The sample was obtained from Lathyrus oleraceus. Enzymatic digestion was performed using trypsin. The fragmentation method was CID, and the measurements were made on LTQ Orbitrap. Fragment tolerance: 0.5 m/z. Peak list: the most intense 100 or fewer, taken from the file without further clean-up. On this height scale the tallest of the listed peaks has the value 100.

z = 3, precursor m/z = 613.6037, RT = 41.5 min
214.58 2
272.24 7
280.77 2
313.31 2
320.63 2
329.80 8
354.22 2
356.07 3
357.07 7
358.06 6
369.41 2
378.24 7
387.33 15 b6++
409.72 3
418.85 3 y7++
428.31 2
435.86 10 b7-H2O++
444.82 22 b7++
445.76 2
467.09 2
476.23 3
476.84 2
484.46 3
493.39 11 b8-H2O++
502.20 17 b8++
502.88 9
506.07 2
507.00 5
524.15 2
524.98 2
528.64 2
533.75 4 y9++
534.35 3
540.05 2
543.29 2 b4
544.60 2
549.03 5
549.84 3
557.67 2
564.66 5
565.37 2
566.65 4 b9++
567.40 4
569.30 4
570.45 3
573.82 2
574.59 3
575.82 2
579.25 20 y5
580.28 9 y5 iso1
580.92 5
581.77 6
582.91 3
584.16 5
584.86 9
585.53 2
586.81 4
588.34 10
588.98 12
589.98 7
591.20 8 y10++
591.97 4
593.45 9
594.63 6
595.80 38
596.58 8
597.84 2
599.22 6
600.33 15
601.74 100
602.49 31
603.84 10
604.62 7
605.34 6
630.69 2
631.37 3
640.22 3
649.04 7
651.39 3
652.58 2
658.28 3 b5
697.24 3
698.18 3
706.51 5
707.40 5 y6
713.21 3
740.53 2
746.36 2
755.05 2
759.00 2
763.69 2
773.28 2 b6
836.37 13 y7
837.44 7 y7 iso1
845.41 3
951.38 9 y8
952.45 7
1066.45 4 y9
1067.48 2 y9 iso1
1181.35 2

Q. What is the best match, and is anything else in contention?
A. RRDDDDDDEKPSYGR
Reliability: 99%

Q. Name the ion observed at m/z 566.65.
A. The peak at m/z 566.65 is b9++: the first 9 residues (RRDDDDDDE), charge 2+.

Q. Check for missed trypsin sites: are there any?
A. Yes, 2: after R1 and R2.

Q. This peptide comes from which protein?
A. Uncharacterized protein (KIW84_011824, A0A9D5BFW8, Pisum sativum), residues 295 to 309.

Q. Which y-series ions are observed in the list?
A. y5, y6, y7, y8, y9 and y10.